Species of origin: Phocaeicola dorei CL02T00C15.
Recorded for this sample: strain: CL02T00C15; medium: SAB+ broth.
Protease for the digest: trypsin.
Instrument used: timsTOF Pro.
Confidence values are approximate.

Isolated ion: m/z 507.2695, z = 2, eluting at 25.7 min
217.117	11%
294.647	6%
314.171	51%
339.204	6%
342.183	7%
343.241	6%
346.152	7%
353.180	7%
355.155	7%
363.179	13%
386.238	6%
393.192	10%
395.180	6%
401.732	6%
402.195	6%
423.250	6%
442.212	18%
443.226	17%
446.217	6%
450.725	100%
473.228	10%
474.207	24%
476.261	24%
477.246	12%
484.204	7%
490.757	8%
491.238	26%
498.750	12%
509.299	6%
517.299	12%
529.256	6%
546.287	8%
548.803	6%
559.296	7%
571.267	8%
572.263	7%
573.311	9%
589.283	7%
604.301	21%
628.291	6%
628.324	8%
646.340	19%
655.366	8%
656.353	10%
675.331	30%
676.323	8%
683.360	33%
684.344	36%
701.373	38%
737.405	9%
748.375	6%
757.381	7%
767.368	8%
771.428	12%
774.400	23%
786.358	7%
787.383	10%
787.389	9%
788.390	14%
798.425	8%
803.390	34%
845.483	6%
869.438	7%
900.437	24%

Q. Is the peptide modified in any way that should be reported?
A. The answer is no.

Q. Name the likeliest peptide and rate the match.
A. IPQEEIER (prob. 95%)

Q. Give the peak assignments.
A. 450.725 is y7++ | 803.390 is y6 | 675.331 is y5 | 900.437 is y7 | 442.212 is y7-NH3++ | 498.750 is precursor-NH3++ | 393.192 is y6-H2O++ | 546.287 is y4 | 484.204 is internal PQEE | 786.358 is y6-NH3 | 402.195 is y6++ | 339.204 is b3 | 529.256 is y4-NH3

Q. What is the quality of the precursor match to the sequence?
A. The computed m/z is 507.2667; the error is therefore +5.4 ppm.

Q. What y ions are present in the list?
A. y4, y5, y6 and y7.